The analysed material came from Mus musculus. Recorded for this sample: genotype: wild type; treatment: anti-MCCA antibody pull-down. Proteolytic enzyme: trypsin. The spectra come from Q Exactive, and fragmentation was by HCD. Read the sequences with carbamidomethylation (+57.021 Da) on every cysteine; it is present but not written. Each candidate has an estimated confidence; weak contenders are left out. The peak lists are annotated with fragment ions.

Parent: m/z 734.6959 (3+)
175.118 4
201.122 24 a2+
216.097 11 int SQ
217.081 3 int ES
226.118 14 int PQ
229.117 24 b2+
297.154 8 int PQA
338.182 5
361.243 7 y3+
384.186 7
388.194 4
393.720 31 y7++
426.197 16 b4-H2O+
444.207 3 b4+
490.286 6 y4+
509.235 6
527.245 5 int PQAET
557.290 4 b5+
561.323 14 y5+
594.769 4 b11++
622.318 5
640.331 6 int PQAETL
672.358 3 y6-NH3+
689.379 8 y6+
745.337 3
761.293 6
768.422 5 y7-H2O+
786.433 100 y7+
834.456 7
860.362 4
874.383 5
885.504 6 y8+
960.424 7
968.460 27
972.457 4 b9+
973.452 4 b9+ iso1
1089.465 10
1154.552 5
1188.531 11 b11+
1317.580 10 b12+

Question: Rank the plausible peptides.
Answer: VESQLKDGDTN[+0.9840]EVPQAETLK
Reliability: high
Alternatives: none

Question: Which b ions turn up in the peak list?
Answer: b2, b4, b5, b9, b11 and b12.